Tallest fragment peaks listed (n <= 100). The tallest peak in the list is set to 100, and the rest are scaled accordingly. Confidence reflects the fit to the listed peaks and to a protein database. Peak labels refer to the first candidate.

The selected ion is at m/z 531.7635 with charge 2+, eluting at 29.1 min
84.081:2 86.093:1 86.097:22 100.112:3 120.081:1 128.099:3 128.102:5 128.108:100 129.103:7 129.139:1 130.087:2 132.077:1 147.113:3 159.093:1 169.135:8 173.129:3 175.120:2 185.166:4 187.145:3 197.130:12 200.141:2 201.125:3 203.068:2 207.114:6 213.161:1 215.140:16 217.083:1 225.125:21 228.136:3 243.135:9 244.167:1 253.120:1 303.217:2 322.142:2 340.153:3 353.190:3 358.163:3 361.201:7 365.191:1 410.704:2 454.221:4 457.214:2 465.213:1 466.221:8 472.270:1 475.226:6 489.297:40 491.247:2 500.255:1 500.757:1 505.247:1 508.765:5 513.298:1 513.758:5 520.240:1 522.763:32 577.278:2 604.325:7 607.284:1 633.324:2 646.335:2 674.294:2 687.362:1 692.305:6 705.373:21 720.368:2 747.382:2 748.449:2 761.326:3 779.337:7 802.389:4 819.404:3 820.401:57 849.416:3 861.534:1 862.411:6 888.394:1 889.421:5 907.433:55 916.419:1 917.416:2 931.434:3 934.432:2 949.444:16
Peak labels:
84.081: imm K-NH3
86.097: imm L/I
128.108: a1
129.103: y1-H2O
130.087: y1-NH3
147.113: y1
159.093: imm W
203.068: internal SD
215.140: a2
217.083: internal DT
225.125: b2-H2O
243.135: b2
303.217: y2
340.153: b3-H2O
353.190: y5++
358.163: b3
410.704: y6++
454.221: y7++
472.270: y3-NH3
489.297: y3
522.763: prec-H2O++
604.325: y4
687.362: y5-H2O
705.373: y5
802.389: y6-H2O
820.401: y6
889.421: y7-H2O
907.433: y7
916.419: b7
Possible identities:
  [Acetyl]-ISDTDWRK: medium

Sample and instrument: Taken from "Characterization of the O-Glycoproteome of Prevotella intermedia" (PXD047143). Taxon: Prevotella intermedia ATCC 25611 = DSM 20706. Protease used: trypsin. What were the spectra measured on? Orbitrap Fusion Lumos.